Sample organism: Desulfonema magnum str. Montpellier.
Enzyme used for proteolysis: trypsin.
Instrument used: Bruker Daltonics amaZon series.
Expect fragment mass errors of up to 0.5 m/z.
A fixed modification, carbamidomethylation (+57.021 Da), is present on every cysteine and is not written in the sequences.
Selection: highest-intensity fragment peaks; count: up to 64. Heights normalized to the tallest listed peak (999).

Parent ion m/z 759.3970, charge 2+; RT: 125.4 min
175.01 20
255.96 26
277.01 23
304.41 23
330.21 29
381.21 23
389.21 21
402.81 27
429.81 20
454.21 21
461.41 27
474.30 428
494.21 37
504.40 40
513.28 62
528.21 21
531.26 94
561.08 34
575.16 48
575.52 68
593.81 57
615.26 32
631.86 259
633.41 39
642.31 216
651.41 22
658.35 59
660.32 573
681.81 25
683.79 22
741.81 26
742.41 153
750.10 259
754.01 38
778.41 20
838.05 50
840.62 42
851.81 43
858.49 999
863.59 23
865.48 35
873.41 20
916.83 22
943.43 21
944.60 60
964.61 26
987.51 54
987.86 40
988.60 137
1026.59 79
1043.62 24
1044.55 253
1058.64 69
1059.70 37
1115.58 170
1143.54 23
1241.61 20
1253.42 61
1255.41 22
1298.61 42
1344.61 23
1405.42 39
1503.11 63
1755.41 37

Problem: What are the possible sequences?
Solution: VGVFGAEPWTPAMR 99%

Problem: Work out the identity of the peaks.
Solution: 429.81 = y7^2+ | 474.30 = y4 | 494.21 = y8^2+ | 513.28 = b6-H2O | 531.26 = b6 | 631.86 = y11^2+ | 642.31 = b7-H2O | 660.32 = b7 | 750.10 = precursor-H2O^2+ | 858.49 = y7 | 943.43 = b9 | 987.51 = y8 | 1026.59 = b10-H2O | 1044.55 = b10 | 1058.64 = y9 | 1059.70 = y9 isotope | 1115.58 = y10 | 1344.61 = y12-NH3

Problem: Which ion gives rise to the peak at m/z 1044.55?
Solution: The peak at m/z 1044.55 belongs to b10, i.e. the first 10 residues (VGVFGAEPWT), charge 1+.

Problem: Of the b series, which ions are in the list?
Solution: b6, b7, b9 and b10.